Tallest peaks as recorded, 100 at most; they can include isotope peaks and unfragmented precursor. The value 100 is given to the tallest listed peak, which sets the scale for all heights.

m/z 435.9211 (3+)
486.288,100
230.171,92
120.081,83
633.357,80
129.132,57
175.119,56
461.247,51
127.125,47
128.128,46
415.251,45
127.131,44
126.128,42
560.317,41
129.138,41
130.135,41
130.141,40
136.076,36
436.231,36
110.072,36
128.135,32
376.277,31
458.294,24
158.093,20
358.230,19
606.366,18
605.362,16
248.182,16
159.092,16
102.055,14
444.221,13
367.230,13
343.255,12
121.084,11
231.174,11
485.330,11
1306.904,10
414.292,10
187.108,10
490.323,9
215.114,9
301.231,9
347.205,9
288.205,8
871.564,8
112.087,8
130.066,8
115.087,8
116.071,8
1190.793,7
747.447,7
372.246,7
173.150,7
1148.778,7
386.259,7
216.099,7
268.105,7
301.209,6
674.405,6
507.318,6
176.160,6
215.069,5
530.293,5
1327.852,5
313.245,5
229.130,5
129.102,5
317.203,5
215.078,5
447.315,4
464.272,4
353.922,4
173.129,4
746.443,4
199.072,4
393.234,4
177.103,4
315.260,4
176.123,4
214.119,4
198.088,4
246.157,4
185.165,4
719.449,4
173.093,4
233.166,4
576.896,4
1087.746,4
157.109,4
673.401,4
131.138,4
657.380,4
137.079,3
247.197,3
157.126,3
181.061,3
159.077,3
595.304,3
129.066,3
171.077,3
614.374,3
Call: [+229.1629]-QGAFLVNTAR
ID confidence: very high
PTMs: a TMT 6/10/11-plex tag on the N-terminus | Elemental formula: C55[13C]4H97N16[15N]O16 | Share of listed intensity explained: 68% | Backbone bonds with an ion: 9 of 9 | Source protein: C-terminal-binding protein 1 (CTBP1, Q13363) | Observed mass: 1304.741 Da | Order taken from the database: none
Peak identities:
b3: 486.288
tag ion: 230.171
immonium F: 120.081
b4: 633.357
reporter ion: 129.132
y1: 175.119
y4: 461.247
reporter ion: 127.125
reporter ion: 128.128
b2: 415.251
reporter ion: 127.131
reporter ion: 126.128
y5: 560.317
reporter ion: 129.138
reporter ion: 130.135
reporter ion: 130.141
reporter ion: 128.135
a3: 458.294
y1-NH3: 158.093
b1: 358.230
a4: 605.362
y4-NH3: 444.221
immonium F M+1: 121.084
tag ion M+1: 231.174
y3: 347.205
immonium R-NH3: 112.087
internal NT: 216.099
y2-NH3: 229.130
b5: 746.443
y1 M+1: 176.123
internal VN: 214.119
internal NT-H2O: 198.088
y2: 246.157
internal TA: 173.093
y1-H2O: 157.109
y6: 673.401
reporter ion: 131.138
internal GA: 129.066

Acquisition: organism=Homo sapiens. Experimental condition: strain: iPSC line with NKX2-1 GFP and SFTPC tdTomato reporters; material: iPSC-derived alveolar epithelial type 2 cells; genotype: doxycycline-inducible KRAS G12D in AAVS1; extract: whole proteome; tmt mix: doxycycline vs vehicle. Digestion enzyme: trypsin. The peptides were measured on Q Exactive HF-X. The peak lists were processed by MaxQuant, which moves fragments of known charge to their 1+ m/z.